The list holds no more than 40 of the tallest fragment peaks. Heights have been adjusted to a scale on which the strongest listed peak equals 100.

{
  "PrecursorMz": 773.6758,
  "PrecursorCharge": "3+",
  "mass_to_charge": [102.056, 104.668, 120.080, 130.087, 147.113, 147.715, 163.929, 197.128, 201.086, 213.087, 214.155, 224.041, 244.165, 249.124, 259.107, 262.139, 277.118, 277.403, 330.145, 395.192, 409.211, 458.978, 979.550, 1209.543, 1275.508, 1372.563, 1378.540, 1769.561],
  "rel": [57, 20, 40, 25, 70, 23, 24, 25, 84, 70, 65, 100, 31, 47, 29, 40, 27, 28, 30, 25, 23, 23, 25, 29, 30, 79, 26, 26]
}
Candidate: EFAEVSGNLPDEQEMSFFDK
Confidence in the match: strong
Mods: none
Molecular formula: C102H147N23O37S
Precursor mass error: +0.3 ppm
Matched intensity: 58%
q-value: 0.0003
Source protein: Chaperone protein DnaJ (dnaJ, P17631)
Residues: 348-367
Residues whose order the peaks leave open: E1-F2, A3-L9, D11-F17
Peak annotations: 102.056 (a1), 120.080 (imm(F)), 130.087 (y1-17), 147.113 (y1), 201.086 (internal AE), 213.087 (internal PD), 249.124 (a2), 259.107 (b2-18), 262.139 (y2), 277.118 (b2), 330.145 (b3-18), 409.211 (y3), 1275.508 (y10), 1372.563 (y11)

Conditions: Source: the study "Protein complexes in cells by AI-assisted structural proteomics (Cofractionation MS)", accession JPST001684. The sample under study is from Bacillus subtilis subsp. subtilis str. 168. Sample details: strain: 168. Protease used: trypsin. Analysis was carried out on Q Exactive.